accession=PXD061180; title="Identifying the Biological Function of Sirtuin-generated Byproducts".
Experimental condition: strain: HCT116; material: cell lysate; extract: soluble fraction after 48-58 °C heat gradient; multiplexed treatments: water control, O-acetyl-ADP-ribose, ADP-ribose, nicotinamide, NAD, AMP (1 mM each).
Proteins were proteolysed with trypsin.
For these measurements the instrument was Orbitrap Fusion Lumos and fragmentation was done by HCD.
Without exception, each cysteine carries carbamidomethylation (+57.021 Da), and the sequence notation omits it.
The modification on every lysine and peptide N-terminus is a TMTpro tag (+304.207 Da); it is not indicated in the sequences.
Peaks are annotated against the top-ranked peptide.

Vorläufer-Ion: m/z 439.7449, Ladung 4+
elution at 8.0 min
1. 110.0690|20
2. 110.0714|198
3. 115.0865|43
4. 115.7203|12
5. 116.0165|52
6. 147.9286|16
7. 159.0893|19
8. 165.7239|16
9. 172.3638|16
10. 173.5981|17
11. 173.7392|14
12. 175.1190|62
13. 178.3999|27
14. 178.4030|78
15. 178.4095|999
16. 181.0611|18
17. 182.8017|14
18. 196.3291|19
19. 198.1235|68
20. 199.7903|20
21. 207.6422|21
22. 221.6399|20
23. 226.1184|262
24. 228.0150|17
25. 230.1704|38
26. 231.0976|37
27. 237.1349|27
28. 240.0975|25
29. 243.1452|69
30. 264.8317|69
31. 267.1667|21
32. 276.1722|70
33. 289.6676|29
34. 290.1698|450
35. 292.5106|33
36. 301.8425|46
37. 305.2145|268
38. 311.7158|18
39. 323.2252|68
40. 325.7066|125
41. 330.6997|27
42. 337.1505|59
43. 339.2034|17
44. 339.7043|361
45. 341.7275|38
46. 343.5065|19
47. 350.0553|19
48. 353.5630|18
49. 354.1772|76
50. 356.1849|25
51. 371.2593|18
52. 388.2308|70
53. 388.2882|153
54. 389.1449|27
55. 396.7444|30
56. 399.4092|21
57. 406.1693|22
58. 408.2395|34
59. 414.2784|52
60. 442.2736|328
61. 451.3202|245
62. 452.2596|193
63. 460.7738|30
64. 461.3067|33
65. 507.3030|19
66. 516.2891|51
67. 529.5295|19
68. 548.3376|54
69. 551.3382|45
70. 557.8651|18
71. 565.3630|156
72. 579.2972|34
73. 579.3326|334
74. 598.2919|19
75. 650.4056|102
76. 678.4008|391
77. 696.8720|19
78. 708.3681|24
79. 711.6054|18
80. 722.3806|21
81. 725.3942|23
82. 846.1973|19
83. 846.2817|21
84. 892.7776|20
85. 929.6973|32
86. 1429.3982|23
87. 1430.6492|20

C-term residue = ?
Lysine, i.e. K.

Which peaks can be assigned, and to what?
451.3202 is y1 +K, 565.3630 is y2 +N, 725.3942 is y3 +C, 442.2736 is b1 +H, 221.6399 is b1^2, 579.3326 is b2 +H, 290.1698 is b2^2, 678.4008 is b3 +V, 339.7043 is b3^2, 388.2308 is b4^2 +P, 452.2596 is b5^2 +Q, 301.8425 is b5^3, 516.2891 is b6^2 +Q, 548.3376 is y2-NH3, 708.3681 is y3-NH3, 330.6997 is b3-H2O^2, 414.2784 is a1, 551.3382 is a2, 650.4056 is a3, 198.1235 is internal PQ-CO, 226.1184 is internal PQ, 237.1349 is internal HV, 354.1772 is internal PQQ, 110.0714 is imm H, 305.2145 is tag ion

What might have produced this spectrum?
* HHVPQQCNK - 0.99

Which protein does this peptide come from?
Dual E2 ubiquitin-conjugating enzyme/E3 ubiquitin-protein ligase BIRC6 (BIRC6, Q9NR09), residues 3667 to 3675.

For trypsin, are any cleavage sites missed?
No site was missed.

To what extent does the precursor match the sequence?
The theoretical m/z is 439.7447, which gives an error of +0.5 ppm.

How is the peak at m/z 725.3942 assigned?
The ion y3 accounts for m/z 725.3942: the last 3 residues (CNK), charge 1+.